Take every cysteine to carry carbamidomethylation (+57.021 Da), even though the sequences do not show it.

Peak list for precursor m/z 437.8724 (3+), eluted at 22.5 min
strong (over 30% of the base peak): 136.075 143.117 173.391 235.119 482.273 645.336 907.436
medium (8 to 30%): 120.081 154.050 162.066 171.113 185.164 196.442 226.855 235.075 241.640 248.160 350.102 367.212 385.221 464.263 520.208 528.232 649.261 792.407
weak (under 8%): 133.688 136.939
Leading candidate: VASM(ox)DFYPHTK [99%]
Elemental formula: C59H86N14O18S | Theoretical neutral mass: 1310.5965 Da | Backbone bonds with an ion: 7 of 10 | Source protein: Lipoprotein (FEAC_10140, A0A0D8FVK3) | Position in protein: 89-99 | Taxon: Ferrimicrobium acidiphilum | Measured neutral mass: 1310.595 Da
Assigned peaks:
- F immonium, 120.08
- Y immonium, 136.08
- a2, 143.12
- b2, 171.11
- internal SM(ox), 235.08
- internal PH, 235.12
- y4^2, 241.64
- y2, 248.16
- internal SM(ox)D, 350.10
- y3-18, 367.21
- y3, 385.22
- y4-18, 464.26
- y4, 482.27
- b5, 520.21
- y5, 645.34
- b6-18, 649.26
- y6, 792.41
- y7, 907.44

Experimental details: The sample originates from Ferrimicrobium acidiphilum DSM 19497. Recorded for this sample: run type: fraction series; strain: DSM 19497; material: cells; fraction: basic reverse phase fraction 09. Digestion enzyme: trypsin. Data were collected with HCD fragmentation on Orbitrap Fusion.